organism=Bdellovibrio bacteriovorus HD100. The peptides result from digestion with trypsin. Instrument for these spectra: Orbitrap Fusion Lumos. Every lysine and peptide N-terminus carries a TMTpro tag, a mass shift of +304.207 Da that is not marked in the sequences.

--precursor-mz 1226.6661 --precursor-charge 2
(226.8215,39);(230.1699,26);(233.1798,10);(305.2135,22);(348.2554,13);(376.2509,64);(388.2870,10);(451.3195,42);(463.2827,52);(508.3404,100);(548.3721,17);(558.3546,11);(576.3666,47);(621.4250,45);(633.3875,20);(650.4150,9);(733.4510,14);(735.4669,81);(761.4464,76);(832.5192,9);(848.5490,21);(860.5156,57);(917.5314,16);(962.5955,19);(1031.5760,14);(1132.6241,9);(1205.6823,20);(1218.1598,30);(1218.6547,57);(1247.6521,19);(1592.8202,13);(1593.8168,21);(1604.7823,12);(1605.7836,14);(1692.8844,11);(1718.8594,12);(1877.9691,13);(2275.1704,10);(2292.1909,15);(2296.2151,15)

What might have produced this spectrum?
ASIGQVGNTDNENINLGK 99%

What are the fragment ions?
whole tag	305.2135
a1	348.2554
b1	376.2509
y1	451.3195
b2	463.2827
y2	508.3404
a3	548.3721
b3-H2O	558.3546
b3	576.3666
y3	621.4250
b4	633.3875
a5	733.4510
y4	735.4669
b5	761.4464
a6	832.5192
y5	848.5490
b6	860.5156
b7	917.5314
y6	962.5955
b8	1031.5760
b9	1132.6241
y8	1205.6823
p-NH3 2+	1218.1598
p-NH3 2+ isotope	1218.6547
b10	1247.6521
y12	1592.8202
y12 isotope	1593.8168
b13	1604.7823
b13 isotope	1605.7836